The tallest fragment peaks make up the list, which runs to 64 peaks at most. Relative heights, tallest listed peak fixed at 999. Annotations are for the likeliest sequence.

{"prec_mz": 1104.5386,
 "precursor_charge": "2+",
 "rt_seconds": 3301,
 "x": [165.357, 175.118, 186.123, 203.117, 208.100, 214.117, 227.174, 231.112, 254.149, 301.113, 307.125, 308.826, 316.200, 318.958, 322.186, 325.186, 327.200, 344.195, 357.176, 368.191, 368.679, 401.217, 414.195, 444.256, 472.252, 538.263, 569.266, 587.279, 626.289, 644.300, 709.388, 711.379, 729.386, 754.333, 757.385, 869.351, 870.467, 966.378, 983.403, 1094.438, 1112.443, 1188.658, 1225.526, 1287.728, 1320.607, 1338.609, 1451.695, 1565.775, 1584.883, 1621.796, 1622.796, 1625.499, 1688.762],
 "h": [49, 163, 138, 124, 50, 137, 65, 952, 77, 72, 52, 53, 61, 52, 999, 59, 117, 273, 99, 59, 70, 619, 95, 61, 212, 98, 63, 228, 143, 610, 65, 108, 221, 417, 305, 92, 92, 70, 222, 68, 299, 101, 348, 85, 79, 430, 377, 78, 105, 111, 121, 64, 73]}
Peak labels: 175.118 = y1; 322.186 = y2; 538.263 = y4; 754.333 = y6; 869.351 = y7; 983.403 = y8; 1112.443 = y9; 1225.526 = y10; 1338.609 = y11; 1451.695 = y12; 1621.796 = y14; 231.112 = b2; 344.195 = b3; 401.217 = b4; 472.252 = b5; 587.279 = b6; 644.300 = b7; 757.385 = b8; 870.467 = b9; 966.378 = y8-NH3; 1094.438 = y9-H2O; 1320.607 = y11-H2O; 569.266 = b6-H2O; 626.289 = b7-H2O; 203.117 = a2; 316.200 = a3; 444.256 = a5; 729.386 = a8; 227.174 = internal-LI; 301.113 = internal-GADG; 357.176 = internal-LEN; 1622.796 = y14 isotope
Match: (+26)-FGIGADGLILLENDSETDFR (0.90)
Mods: an acetaldehyde adduct on the N-terminus
Explained intensity: 83%
Bond coverage: 16 of 19
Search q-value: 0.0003
Organism: Flavobacterium johnsoniae
Neutral mass: 2207.063 Da
Order not fixed by the main ion series: F1-G2, S15-E16, T17-D18

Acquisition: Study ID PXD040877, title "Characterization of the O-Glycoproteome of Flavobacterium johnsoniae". Sample: Flavobacterium johnsoniae UW101. Conditions of this sample: strain: UW101; material: soluble fraction; extract: SDS-PAGE gel bands, trypsin digest. The proteins had been digested by trypsin. Instrument: Orbitrap Fusion Lumos.